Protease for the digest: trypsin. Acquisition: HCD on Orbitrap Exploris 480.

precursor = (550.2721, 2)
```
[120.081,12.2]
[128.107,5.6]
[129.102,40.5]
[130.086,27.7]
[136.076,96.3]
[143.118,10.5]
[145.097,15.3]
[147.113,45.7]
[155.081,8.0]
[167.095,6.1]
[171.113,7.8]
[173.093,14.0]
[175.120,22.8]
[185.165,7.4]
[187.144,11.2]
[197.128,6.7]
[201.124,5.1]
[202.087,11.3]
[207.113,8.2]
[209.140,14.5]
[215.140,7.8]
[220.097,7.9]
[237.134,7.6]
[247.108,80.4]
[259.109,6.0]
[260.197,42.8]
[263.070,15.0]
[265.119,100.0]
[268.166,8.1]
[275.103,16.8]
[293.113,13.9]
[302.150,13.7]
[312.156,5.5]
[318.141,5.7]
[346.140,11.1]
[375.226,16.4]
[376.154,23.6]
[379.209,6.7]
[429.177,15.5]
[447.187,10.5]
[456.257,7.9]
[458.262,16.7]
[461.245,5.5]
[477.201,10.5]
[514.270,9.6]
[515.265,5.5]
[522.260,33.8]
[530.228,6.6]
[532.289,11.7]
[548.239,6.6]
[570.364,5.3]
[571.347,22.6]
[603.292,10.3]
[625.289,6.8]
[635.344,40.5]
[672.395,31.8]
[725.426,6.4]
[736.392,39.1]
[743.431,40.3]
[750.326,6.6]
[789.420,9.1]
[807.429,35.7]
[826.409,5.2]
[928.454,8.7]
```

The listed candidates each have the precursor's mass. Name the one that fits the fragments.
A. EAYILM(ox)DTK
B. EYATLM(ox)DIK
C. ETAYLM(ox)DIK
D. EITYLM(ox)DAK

Choose B, EYATLM(ox)DIK.

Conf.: 0.99
Matched peaks: 129.10 y1-H2O, 130.09 y1-NH3, 136.08 Imm-Y, 145.10 int(AT-CO), 147.11 y1, 155.08 int(AT-H2O), 173.09 int(AT), 187.14 int(TL-CO), 197.13 int(TL-H2O), 215.14 int(TL), 260.20 y2, 263.07 int(M(ox)D), 265.12 a2, 275.10 b2-H2O, 293.11 b2, 346.14 b3-H2O, 375.23 y3, 376.15 int(LM(ox)D), 447.19 b4-H2O, 458.26 y4-CH4SO, 477.20 int(TLM(ox)D), 522.26 y4, 571.35 y5-CH4SO, 635.34 y5, 672.40 y6-CH4SO, 736.39 y6, 743.43 y7-CH4SO, 789.42 y7-H2O, 807.43 y7